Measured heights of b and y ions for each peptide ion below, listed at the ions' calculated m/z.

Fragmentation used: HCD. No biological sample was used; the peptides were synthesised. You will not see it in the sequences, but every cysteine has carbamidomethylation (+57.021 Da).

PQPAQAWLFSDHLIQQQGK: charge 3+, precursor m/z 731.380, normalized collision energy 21
147.113	1	y1
204.134	1	y2
226.119	48	b2
394.208	1	b4
460.251	1	y4
476.272	1	y8²⁺
522.267	1	b5
588.310	1	y5
593.304	1	b6
650.836	1	y11²⁺
689.831	1	b12²⁺
701.394	2	y6
707.378	1	y12²⁺
746.373	2	b13²⁺
800.418	2	y13²⁺
802.915	1	b14²⁺
814.478	1	y7
835.936	1	y14²⁺
899.965	1	y15²⁺
935.484	2	y16²⁺
984.010	100	y17²⁺
1048.040	1	y18²⁺
1153.596	1	y10

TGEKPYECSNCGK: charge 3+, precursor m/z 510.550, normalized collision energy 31
147.113	14	y1
159.076	44	b2
204.134	11	y2
288.119	5	b3
363.139	17	y6²⁺
364.165	17	y3
403.190	11	b7²⁺
416.214	6	b4
478.208	26	y4
557.718	30	y9²⁺
565.240	61	y5
621.766	31	y10²⁺
676.330	22	b6
686.287	15	y11²⁺
714.798	100	y12²⁺
725.271	61	y6
805.373	23	b7
854.313	15	y7
1017.376	6	y8
1114.429	54	y9

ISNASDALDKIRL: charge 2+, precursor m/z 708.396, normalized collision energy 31
132.102	1	y1
201.123	14	b2
288.203	16	y2
315.166	19	b3
386.203	15	b4
401.287	10	y3
414.769	3	y7²⁺
472.282	2	y8²⁺
473.235	2	b5
515.798	11	y9²⁺
529.382	26	y4
551.317	16	y10²⁺
588.262	4	b6
608.338	47	y11²⁺
642.849	17	b12²⁺
644.409	22	y5
651.854	100	y12²⁺
659.299	4	b7
757.493	17	y6
772.384	1	b8
828.530	26	y7
887.411	2	b9
943.557	26	y8
1015.505	1	b10
1030.589	52	y9
1101.626	20	y10
1128.589	2	b11
1215.669	14	y11
1284.691	1	b12
1302.701	9	y12

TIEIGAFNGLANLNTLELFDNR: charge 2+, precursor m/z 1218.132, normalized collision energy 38
175.119	18	y1
215.139	49	b2
289.162	100	y2
344.182	26	b3
404.189	12	y3
514.287	3	b5
551.257	15	y4
664.341	26	y5
793.384	13	y6
906.468	11	y7
1007.516	12	y8
1121.559	15	y9
1234.643	9	y10
1348.686	14	y11
1419.723	21	y12
1532.807	3	y13
1589.828	10	y14
1703.871	9	y15

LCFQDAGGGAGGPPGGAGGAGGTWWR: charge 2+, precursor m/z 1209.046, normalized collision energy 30
175.119	12	y1
274.122	39	b2
361.198	10	y2
421.190	7	b3
547.278	9	y3
663.821	10	y14²⁺
705.347	9	y5
762.368	33	y6
833.405	7	y7
890.427	21	y8
947.448	33	y9
1018.485	10	y10
1075.507	21	y11
1132.528	13	y12
1229.581	27	y13
1326.634	100	y14
1383.655	28	y15
1440.677	51	y16
1511.714	10	y17
1568.735	10	y18
1625.757	11	y19
1682.778	32	y20

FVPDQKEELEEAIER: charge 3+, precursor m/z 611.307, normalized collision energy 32
175.119	13	y1
244.645	2	y4²⁺
247.144	21	b2
304.162	10	y2
417.246	11	y3
488.283	22	y4
617.325	26	y5
623.320	10	y10²⁺
687.349	14	y11²⁺
744.862	21	y12²⁺
746.368	25	y6
793.389	100	y13²⁺
859.452	16	y7
988.495	17	y8
1117.537	29	y9
1245.632	10	y10
1373.691	2	y11
1488.718	1	y12

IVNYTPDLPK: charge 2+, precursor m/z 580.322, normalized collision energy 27
147.113	1	y1
213.160	51	b2
244.166	14	y2
285.168	1	y5²⁺
327.203	19	b3
357.250	6	y3
417.224	1	y7²⁺
472.277	1	y4
474.245	5	y8²⁺
490.266	3	b4
523.779	3	y9²⁺
569.329	33	y5
591.314	2	b5
670.377	29	y6
803.393	1	b7
833.440	24	y7
916.477	1	b8
947.483	100	y8
1046.552	10	y9

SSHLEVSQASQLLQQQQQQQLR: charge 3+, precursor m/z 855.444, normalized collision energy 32
175.119	61	y1
288.203	53	y2
312.130	26	b3
327.166	3	b6²⁺
370.682	2	b7²⁺
400.722	3	y6²⁺
416.262	56	y3
425.214	24	b4
434.712	13	b8²⁺
464.752	2	y7²⁺
470.230	42	b9²⁺
513.746	20	b10²⁺
528.781	4	y8²⁺
544.320	70	y4
554.257	63	b5
577.775	24	b11²⁺
592.810	3	y9²⁺
634.318	39	b12²⁺
649.352	2	y10²⁺
653.325	72	b6
672.379	72	y5
690.859	4	b13²⁺
740.357	23	b7
800.437	86	y6
818.918	6	b15²⁺
868.416	34	b8
882.947	5	b16²⁺
928.496	89	y7
939.453	57	b9
946.977	8	b17²⁺
956.503	4	y16²⁺
1026.485	22	b10
1056.554	95	y8
1154.544	42	b11
1184.613	100	y9
1195.607	5	b21²⁺
1267.628	40	b12
1297.697	45	y10
1380.712	20	b13
1410.781	11	y11
1508.770	8	b14
1636.829	3	b15
1764.887	2	b16

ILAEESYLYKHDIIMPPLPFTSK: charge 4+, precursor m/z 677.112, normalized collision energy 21
147.113	1	y1
227.175	21	b2
290.160	17	y5²⁺
298.213	2	b3
335.193	1	y3
395.229	1	y7²⁺
427.255	1	b4
443.755	100	y8²⁺
482.261	1	y4
488.245	1	b12³⁺
509.276	9	y9²⁺
525.940	4	b13³⁺
556.298	1	b5
563.635	9	b14³⁺
579.314	42	y5
596.324	2	y15³⁺
607.315	25	b15³⁺
639.666	31	b16³⁺
643.330	1	b6
672.017	6	b17³⁺
692.398	3	y6
709.711	6	b18³⁺
731.864	9	b12²⁺
760.398	1	y19³⁺
788.406	11	b13²⁺
789.451	22	y7
803.412	3	y20³⁺
806.393	1	b7
827.091	34	y21³⁺
844.948	25	b14²⁺
864.785	6	y22³⁺
886.503	42	y8
893.982	4	y15²⁺
910.469	54	b15²⁺
919.477	1	b8
958.995	2	b16²⁺
1017.544	4	y9
1064.063	6	b18²⁺
1130.628	1	y10

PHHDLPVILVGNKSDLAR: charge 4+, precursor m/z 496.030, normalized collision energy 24
175.119	2	y1
235.119	3	b2
244.106	10	b4²⁺
246.156	1	y2
300.648	18	b5²⁺
320.514	2	y9³⁺
345.201	2	y6²⁺
349.174	50	b6²⁺
358.208	9	y10³⁺
359.240	5	y3
372.178	2	b3
395.903	8	y11³⁺
398.709	46	b7²⁺
402.222	4	y7²⁺
430.733	50	y8²⁺
455.251	33	b8²⁺
461.277	76	y13³⁺
474.267	3	y4
474.273	3	b13³⁺
480.267	91	y9²⁺
487.205	19	b4
498.972	2	y14³⁺
511.793	17	b9²⁺
536.809	100	y10²⁺
537.314	65	y15³⁺
561.299	13	y5
583.000	1	y16³⁺
593.351	92	y11²⁺
600.289	43	b5
642.885	21	y12²⁺
689.394	2	y6
691.412	40	y13²⁺
747.954	1	y14²⁺
796.410	38	b7
803.437	1	y7
860.458	9	y8
909.494	16	b8
959.527	4	y9
1022.578	3	b9

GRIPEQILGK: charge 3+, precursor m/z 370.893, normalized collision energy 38
147.113	35	y1
159.113	1	y3²⁺
204.134	79	y2
214.130	100	b2
317.218	39	y3
327.214	98	b3
424.267	3	b4
430.302	9	y4
553.309	33	b5
681.368	12	b6

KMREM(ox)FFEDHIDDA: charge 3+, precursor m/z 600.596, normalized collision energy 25
205.082	34	y2
320.109	33	y3
346.665	6	b5²⁺
420.199	9	b6²⁺
433.193	9	y4
481.199	6	y8²⁺
493.733	13	b7²⁺
558.254	10	b8²⁺
615.768	20	b9²⁺
684.297	100	b10²⁺
685.279	27	y6
740.839	57	b11²⁺
770.822	8	y12²⁺
798.353	32	b12²⁺
814.321	12	y7
836.343	54	y13²⁺
855.866	14	b13²⁺
961.390	11	y8
1230.528	8	b9

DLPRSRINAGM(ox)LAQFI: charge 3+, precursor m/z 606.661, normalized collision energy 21
132.102	10	y1
279.170	32	y2
407.229	3	y3
478.266	1	y4
540.799	1	b10²⁺
614.317	3	b11²⁺
670.859	10	b12²⁺
706.377	26	b13²⁺
770.407	100	b14²⁺
795.433	1	y14²⁺
843.941	31	b15²⁺

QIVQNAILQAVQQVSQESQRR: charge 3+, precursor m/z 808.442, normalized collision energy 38
175.119	61	y1
242.150	92	b2
273.659	5	y4²⁺
341.218	25	b3
445.726	6	y7²⁺
546.311	18	y4
623.318	12	y10²⁺
672.853	13	y11²⁺
708.371	35	y12²⁺
772.400	38	y13²⁺
828.942	88	y14²⁺
885.484	55	y15²⁺
890.444	12	y7
921.003	70	y16²⁺
978.024	83	y17²⁺
1042.054	74	y18²⁺
1091.588	100	y19²⁺
1148.130	5	y20²⁺
1344.698	5	y11
1415.735	5	y12